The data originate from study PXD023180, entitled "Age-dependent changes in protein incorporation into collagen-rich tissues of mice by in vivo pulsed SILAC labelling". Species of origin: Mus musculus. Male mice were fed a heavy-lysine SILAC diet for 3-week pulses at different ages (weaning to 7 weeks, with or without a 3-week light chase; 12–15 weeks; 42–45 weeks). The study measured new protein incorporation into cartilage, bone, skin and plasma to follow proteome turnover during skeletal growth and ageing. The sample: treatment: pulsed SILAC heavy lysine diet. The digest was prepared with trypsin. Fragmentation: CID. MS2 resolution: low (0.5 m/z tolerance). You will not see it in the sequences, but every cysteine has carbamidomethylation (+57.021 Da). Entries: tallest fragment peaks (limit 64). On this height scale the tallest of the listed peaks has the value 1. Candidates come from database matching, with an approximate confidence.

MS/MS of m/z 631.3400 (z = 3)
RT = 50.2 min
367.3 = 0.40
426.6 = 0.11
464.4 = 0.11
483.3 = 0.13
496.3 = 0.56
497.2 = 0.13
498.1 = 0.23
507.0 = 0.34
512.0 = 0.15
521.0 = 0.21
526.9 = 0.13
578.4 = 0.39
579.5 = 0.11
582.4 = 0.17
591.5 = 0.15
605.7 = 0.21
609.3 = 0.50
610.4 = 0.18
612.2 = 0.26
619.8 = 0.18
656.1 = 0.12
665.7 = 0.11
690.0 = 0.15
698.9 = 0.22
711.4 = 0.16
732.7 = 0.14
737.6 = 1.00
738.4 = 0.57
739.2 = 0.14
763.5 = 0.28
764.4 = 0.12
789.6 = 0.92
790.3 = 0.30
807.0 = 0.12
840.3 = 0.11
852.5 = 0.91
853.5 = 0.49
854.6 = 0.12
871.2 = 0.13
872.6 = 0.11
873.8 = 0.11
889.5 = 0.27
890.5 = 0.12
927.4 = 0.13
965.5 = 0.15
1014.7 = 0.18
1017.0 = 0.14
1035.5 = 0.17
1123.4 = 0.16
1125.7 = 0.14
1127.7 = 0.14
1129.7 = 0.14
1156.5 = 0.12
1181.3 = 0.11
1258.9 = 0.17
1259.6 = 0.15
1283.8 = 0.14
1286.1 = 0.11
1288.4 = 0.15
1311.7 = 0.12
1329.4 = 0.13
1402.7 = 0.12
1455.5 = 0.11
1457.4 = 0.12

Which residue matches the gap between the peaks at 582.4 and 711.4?
Difference 129.0, in line with glutamate (E) (residue mass 129.0).

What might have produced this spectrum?
#1 VK(+6.02)NAYEESLDQLETLK(+6.02), secure, 99%

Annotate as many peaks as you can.
367.3 y3; 496.3 y4; 609.3 y5; 852.5 y7; 965.5 y8; 483.3 y8²⁺; 526.9 y9²⁺; 591.5 y10²⁺; 656.1 y11²⁺; 737.6 y12²⁺; 582.4 b5; 711.4 b6; 840.3 b7; 927.4 b8; 464.4 b8²⁺; 521.0 b9²⁺; 578.4 b10²⁺; 698.9 b12²⁺; 763.5 b13²⁺; 512.0 b9-H2O²⁺; 690.0 b12-H2O²⁺; 497.2 y4 M+1; 610.4 y5 M+1; 853.5 y7 M+1